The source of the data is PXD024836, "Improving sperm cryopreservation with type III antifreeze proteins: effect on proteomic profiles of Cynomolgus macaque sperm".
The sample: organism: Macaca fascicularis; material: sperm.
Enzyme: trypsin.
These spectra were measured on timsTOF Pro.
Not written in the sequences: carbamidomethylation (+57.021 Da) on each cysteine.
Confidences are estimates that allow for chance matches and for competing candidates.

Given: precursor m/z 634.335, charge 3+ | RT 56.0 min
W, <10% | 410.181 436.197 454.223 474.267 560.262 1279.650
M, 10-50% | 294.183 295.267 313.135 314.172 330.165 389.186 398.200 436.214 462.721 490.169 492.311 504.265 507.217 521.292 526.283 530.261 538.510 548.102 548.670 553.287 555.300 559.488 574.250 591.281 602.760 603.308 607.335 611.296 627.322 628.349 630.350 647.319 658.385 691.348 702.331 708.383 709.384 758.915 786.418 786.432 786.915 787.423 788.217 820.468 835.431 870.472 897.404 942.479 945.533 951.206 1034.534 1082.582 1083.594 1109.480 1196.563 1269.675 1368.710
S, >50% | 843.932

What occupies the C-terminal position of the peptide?
It is lysine (K).

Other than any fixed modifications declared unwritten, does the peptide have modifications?
Nope.

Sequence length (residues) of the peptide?
Residues: 17.

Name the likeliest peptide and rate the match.
TLDGVYAVHPQLDVVFK
Estimated confidence: 99%

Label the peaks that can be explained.
y15(2+) 843.93; y4 492.31; y8 945.53; y12(2+) 708.38; y2 294.18; p-18(3+) 628.35; b7-18 702.33; y9 1082.58; y14(2+) 786.43; b3 330.17; y15-17(2+) 835.43; y5 607.34; internal PQLD 454.22

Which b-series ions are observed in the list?
b3.

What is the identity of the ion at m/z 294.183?
That peak, m/z 294.183, is y2: the last 2 residues (FK), charge 1+.

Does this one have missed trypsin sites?
No missed cleavages.

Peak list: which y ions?
y2, y4, y5, y8, y9, y12, y14 and y15.